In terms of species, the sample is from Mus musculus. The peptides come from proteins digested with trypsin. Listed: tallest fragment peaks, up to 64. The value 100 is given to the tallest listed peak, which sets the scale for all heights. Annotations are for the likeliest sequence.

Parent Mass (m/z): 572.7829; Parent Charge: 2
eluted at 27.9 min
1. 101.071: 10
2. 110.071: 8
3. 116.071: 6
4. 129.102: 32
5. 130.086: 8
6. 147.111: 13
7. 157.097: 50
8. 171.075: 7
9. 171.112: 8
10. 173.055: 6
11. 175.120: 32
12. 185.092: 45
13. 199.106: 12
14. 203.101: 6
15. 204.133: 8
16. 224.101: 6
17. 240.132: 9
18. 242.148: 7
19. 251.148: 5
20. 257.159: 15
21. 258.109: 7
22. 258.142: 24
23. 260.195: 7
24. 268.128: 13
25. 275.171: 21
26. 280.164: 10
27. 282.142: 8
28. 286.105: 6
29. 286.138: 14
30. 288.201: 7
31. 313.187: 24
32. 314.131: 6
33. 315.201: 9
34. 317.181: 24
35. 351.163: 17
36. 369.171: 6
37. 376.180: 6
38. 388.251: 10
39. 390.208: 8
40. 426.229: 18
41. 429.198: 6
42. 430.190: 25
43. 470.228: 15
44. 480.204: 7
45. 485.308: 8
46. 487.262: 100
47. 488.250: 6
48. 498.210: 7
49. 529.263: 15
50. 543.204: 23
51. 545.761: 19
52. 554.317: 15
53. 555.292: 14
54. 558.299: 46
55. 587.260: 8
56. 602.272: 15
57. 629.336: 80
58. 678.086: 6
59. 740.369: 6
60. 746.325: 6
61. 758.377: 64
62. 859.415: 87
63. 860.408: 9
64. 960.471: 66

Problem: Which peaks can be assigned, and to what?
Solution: y1 175.120 | y4 390.208 | y5 487.262 | y6 558.299 | y7 629.336 | y8 758.377 | y9 859.415 | y10 960.471 | y11^2 529.263 | b2 185.092 | b3 286.138 | b6 587.260 | y5-NH3 470.228 | y8-H2O 740.369 | b3-H2O 268.128 | b4-H2O 369.171 | b5-H2O 498.210 | a2 157.097 | a3 258.142 | int PT-CO 171.112 | int PT 199.106 | int TT 203.101 | int AAP 240.132 | int PTTE 429.198

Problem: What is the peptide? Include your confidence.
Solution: SPTTEAAPGTGR, 0.99

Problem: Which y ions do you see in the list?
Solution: y1, y4, y5, y6, y7, y8, y9, y10 and y11.

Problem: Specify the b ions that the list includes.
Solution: b2, b3 and b6.

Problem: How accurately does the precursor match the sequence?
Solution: Taking 572.7833 as the calculated m/z, the error equals -0.7 ppm.

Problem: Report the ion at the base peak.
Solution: Ion y5 is the peak at m/z 487.262: the last 5 residues (PGTGR), charge 1+.